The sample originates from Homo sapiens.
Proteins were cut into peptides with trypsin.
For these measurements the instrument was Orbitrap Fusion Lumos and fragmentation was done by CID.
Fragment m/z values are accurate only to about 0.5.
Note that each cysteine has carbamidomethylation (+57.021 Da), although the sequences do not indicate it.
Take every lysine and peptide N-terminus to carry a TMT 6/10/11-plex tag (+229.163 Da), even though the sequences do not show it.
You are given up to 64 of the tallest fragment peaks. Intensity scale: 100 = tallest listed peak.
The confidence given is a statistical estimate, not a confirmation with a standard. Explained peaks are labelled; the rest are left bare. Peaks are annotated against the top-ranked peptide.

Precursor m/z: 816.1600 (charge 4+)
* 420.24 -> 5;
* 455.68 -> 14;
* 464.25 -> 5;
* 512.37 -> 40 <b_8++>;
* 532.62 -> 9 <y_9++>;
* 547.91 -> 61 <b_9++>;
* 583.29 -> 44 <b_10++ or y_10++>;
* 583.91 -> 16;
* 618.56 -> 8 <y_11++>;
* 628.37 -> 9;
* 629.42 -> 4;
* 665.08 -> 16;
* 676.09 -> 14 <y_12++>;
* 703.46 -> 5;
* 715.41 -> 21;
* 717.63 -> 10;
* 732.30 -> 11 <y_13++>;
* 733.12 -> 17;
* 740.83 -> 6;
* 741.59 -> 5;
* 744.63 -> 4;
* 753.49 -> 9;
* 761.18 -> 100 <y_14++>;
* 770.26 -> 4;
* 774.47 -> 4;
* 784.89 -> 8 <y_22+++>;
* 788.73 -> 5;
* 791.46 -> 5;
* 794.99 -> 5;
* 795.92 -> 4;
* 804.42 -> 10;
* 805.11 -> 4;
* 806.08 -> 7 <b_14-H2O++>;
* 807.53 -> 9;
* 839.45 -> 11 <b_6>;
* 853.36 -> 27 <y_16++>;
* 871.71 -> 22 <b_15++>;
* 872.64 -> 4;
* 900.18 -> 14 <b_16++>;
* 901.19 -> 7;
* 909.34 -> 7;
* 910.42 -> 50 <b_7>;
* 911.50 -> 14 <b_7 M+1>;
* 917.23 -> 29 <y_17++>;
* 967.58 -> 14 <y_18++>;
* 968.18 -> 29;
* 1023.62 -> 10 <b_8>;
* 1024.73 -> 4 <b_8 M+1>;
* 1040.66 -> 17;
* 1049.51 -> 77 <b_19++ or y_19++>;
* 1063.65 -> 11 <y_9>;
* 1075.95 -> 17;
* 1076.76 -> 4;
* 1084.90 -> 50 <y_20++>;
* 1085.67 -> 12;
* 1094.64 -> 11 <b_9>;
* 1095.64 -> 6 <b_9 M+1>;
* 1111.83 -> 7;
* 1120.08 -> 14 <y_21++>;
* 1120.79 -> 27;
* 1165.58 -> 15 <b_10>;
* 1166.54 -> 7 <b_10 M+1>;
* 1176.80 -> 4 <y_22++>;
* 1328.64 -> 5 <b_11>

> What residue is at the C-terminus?
Arginine [R].

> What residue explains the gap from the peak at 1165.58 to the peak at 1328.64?
They sit 163.06 apart, and that matches tyrosine (Y) (residue mass 163.06).

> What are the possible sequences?
CGDYGGALAAYTQALGLDATPQDQAVLHR
Assignment confidence: confident, 99%

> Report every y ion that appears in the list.
y9, y11, y12, y13, y14, y16, y17, y18, y20, y21 and y22.

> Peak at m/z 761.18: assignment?
mz=761.18; ion=y_14++; description=the last 14 residues (GLDATPQDQAVLHR), charge 2+

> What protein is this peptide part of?
Protein unc-45 homolog A (UNC45A, Q9H3U1), residues 34 to 62.